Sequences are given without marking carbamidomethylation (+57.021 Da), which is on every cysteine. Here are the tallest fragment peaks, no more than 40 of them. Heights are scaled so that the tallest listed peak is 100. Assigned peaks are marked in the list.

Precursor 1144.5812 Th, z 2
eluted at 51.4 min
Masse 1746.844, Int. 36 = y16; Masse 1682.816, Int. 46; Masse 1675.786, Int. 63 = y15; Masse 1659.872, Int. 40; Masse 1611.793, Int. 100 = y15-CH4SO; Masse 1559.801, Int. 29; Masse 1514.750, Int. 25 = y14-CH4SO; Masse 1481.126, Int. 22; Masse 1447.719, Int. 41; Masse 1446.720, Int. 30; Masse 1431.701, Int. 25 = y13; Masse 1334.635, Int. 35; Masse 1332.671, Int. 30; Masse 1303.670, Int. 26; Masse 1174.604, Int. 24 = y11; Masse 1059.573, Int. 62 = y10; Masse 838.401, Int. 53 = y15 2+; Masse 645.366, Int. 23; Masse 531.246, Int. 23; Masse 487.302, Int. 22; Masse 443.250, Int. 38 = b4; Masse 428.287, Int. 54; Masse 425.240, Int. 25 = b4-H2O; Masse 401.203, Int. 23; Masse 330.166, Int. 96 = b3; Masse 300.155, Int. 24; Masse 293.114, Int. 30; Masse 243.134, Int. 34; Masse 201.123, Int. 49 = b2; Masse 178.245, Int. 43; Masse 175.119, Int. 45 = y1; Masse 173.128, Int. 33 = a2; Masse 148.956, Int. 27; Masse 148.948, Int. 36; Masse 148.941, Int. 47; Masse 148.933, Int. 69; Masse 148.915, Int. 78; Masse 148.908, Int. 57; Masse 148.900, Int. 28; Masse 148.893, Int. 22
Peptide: SLELVAPM[+15.9949]QEDGSSLLNVVDR [0.90]
Share of listed intensity explained: 42%
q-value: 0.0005
Taxon: Prevotella intermedia
Measured neutral mass: 2287.148 Da
Residues the ladder does not order: S1-L2, P7-M8, Q9-E10, G12-D20

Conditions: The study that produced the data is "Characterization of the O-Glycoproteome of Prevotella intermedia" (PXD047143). The sample comes from Prevotella intermedia ATCC 25611 = DSM 20706. Sample conditions: strain: ATCC 25611. Cleaved with trypsin. MS instrument: Orbitrap Fusion Lumos.